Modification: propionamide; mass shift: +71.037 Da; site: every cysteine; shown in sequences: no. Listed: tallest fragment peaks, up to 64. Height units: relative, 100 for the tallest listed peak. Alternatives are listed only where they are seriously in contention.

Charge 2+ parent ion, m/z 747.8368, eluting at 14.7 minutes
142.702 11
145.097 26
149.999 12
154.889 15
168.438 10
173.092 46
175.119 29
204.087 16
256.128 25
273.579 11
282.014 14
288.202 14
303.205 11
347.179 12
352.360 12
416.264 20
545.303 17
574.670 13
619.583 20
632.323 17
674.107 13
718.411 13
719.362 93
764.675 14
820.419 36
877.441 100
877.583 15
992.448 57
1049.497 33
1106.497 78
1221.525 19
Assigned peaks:
175.119 y1 +R
288.202 y2 +I
416.264 y3 +Q
545.303 y4 +E
719.362 y6 +SS
820.419 y7 +T
877.441 y8 +G
992.448 y9 +D
1049.497 y10 +G
1106.497 y11 +G
1221.525 y12 +D
173.092 b2 +AT
256.128 b3-H2O
145.097 a2
Plausible peptides:
  ATTDGGDGTSSEQIR - 99%
Formula: C57H95N19O28
Calculated mass: 1493.6594 Da
Mass error: -0.2 ppm
Backbone bonds with an ion: 12 of 14
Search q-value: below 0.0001
Organism: Homo sapiens
Observed mass: 1493.659 Da
Residues whose order the peaks leave open: A1-T2

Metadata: The sample was prepared from Homo sapiens. Conditions of this sample: material: brain tissue, Brodmann area 39; extract: sarkosyl-insoluble fraction; clinical group: corticobasal degeneration. The protein sample was treated with trypsin for digestion. For these measurements the instrument was Q Exactive HF and fragmentation was done by HCD.